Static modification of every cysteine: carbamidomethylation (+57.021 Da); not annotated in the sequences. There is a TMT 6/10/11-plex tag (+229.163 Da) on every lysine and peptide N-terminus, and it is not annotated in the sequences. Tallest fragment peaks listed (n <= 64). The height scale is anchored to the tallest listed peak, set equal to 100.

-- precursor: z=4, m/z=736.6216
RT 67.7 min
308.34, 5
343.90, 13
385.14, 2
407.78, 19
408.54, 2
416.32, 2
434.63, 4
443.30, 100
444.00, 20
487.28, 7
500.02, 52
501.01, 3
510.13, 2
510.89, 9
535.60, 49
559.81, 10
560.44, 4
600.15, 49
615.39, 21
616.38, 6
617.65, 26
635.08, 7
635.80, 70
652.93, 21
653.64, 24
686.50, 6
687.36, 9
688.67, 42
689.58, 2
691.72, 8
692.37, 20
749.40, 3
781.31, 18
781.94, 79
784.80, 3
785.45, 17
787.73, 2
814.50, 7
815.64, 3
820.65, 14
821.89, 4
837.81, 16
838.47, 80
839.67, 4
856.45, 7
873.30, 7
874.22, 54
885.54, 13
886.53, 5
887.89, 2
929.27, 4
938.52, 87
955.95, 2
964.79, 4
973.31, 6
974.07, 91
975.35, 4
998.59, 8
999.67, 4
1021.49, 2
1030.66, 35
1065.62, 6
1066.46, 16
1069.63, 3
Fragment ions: 559.81 is y9++, 617.65 is y10++ +D, 652.93 is y11++ +A, 688.67 is y12++ +A, 781.31 is y14++ +DA, 687.36 is y19+++, 1065.62 is y20++ +A, 416.32 is b2 +DA, 487.28 is b3 +A, 615.39 is b4 +Q, 686.50 is b5 +A, 343.90 is b5++, 814.50 is b6 +Q, 407.78 is b6++, 885.54 is b7 +A, 998.59 is b8 +L, 1069.63 is b9 +A, 749.40 is b13++, 820.65 is b15++ +AA, 837.81 is y15++ or y24-H2O+++, 616.38 is b4 isotope, 815.64 is b6 isotope, 886.53 is b7 isotope, 999.67 is b8 isotope
Putative IDs:
- DAAQAQALAEALDAAADVPEEDRFAR | 0.99
Calculated monoisotopic mass: 2942.4573 Da; Bond coverage: 14 of 25; Order not shown by the fragments: D1-A2, E10-L12, V18-R26

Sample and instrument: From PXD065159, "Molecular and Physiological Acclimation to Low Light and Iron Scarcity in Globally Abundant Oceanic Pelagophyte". The sample was taken from Pelagomonas calceolata. Conditions of this sample: strain: CCMP1756; material: cells; medium: Aquil synthetic seawater; mixed conditions: iron replete, deplete and resupply at high and low light, day and night, plus pooled reference; fraction: 3. The digest was prepared with trypsin. How were the spectra acquired? On LTQ Orbitrap Velos, using CID. MS2 resolution: low (0.5 m/z tolerance).